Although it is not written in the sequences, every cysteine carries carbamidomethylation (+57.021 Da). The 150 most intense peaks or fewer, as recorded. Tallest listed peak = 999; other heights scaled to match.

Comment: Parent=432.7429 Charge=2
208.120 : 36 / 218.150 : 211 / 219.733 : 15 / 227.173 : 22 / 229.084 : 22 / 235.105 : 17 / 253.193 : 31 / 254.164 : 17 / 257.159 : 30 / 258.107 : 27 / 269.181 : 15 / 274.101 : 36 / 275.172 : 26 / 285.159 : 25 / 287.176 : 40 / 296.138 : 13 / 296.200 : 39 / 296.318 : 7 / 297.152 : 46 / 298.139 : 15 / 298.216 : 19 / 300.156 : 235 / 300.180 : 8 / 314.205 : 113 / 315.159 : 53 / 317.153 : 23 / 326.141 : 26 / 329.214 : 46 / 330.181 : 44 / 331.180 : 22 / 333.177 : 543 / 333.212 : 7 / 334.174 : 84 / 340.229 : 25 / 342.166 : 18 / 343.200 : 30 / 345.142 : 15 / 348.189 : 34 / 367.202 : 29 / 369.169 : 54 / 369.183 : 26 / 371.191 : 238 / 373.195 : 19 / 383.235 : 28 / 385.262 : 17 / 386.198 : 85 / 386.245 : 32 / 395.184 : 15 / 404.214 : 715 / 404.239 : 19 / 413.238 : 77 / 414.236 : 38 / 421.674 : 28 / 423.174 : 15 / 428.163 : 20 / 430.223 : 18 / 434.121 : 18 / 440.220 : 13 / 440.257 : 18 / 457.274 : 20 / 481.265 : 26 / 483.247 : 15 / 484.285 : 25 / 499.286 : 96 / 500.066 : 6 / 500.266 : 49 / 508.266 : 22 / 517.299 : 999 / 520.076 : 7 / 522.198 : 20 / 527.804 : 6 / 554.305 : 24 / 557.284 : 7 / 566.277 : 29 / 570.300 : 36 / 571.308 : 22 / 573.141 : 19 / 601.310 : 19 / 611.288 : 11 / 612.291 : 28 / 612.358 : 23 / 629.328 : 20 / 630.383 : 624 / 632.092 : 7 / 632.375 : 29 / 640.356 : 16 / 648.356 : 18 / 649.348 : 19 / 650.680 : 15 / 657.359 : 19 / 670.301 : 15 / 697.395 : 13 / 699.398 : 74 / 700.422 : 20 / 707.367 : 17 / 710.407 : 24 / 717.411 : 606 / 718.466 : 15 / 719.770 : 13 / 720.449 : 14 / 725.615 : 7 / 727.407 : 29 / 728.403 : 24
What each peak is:
mz,ion
218.15,y2 +AK
333.18,y3 +D
404.21,y4 +A
517.30,y5 +I
630.38,y6 +I
717.41,y7 +S
235.11,b2 +FS
348.19,b3 +I
499.29,y5-H2O
500.27,y5-NH3
699.40,y7-H2O
330.18,b3-H2O
629.33,b6-H2O
258.11,ADA internal
300.16,IAD internal
314.21,SII internal
371.19,IADA internal
413.24,IIAD internal
Candidate: FSIIADAK
ID confidence: 0.99
Other candidates: nothing close
PTMs: none
Elemental formula: C40H65N9O12
Theoretical neutral mass: 863.4753 Da
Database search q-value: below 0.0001
From protein: Histidine phosphotransferase ChpT (chpT, A0A0H3CDR5)
Location: 157-164
Neutral mass: 863.471 Da
Order taken from the database: A7-K8

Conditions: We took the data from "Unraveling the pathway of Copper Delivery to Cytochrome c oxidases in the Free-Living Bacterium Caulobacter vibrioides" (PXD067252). Organism(s): Caulobacter vibrioides NA1000. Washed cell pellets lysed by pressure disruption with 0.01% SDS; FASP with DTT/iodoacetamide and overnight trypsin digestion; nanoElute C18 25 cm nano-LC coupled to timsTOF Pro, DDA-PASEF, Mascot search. Conditions of this sample: strain: NA1000; material: whole cells. Digestion: trypsin. Acquisition was done on timsTOF Pro.